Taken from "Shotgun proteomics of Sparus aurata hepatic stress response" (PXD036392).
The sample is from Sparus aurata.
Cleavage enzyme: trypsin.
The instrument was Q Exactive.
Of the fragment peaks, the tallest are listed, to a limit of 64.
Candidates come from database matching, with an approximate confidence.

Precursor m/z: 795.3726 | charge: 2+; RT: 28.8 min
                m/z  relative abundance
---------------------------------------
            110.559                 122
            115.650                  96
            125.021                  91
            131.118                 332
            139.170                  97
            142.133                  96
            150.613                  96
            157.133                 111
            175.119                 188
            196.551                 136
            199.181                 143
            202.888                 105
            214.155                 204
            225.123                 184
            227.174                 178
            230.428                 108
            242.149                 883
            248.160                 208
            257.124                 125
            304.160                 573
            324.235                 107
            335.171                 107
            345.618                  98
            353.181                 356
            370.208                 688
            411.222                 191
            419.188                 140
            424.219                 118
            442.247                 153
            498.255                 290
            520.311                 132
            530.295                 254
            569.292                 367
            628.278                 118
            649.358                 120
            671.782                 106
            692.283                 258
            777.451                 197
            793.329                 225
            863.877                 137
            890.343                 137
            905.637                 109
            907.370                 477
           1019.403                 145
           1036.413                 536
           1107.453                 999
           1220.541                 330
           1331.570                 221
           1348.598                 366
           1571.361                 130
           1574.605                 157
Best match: IQQLAENTGTDDER, almost certain, 99%
Mods: none | Elemental formula: C63H104N20O28 | Calculated mass: 1588.7329 Da | Precursor error: -1.4 ppm | Bonds covered: 10 of 13 | From protein: Phosphoacetylglucosamine mutase (PGM3, A0A671WXV4) | Location: 393-406 | Taxon: Sparus aurata | Order taken from the database: I1-Q2, G9-D11
Ion assignments: 175.119 = y1; 214.155 = a2; 225.123 = b2-NH3; 242.149 = b2; 257.124 = int. QQ; 304.160 = y2; 353.181 = b3-NH3; 370.208 = b3; 419.188 = y3; 692.283 = y6; 793.329 = y7; 890.343 = y8-NH3; 907.370 = y8; 1036.413 = y9; 1107.453 = y10; 1220.541 = y11; 1331.570 = y12-NH3; 1348.598 = y12